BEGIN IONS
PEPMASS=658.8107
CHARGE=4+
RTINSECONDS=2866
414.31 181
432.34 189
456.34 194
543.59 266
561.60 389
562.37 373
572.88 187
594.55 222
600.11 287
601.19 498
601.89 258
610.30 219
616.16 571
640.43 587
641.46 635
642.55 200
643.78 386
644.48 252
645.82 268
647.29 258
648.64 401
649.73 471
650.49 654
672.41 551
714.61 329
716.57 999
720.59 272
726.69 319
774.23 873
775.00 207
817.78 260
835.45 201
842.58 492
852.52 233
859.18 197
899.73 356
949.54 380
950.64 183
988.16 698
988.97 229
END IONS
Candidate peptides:
1) RAVESEYNHDERTEEEPSVLSR, 99%
Modified residues: none; Chemical formula: C108H170N34O43; Precursor error: -0.9 ppm; Share of listed intensity explained: 45%; Source protein: Uncharacterized protein (NWMN_0969, A0A0H3KFQ4); Protein positions: 217-238; Neutral mass: 2631.214 Da; Stretches of unproven order: R1-E4, S5-E6, E11-E14, S18-R22
Fragment assignments: b4 = 456.34; b5 or y5-H2O = 543.59; y5 = 561.60; a6 = 644.48; b6 = 672.41; y12^2 = 716.57; b18^3 or y18-H2O^3 = 720.59; y18^3 = 726.69; y13^2 = 774.23; b7 = 835.45; y14^2 = 842.58; b14^2 = 859.18; y15^2 = 899.73; b8 = 949.54; b8 M+1 = 950.64; b16^2 = 988.16

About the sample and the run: Origin (species): Staphylococcus aureus subsp. aureus str. Newman. Peptides were produced with trypsin as the protease. The fragmentation method was CID. Low-resolution MS/MS; allow 0.5 m/z on fragment masses.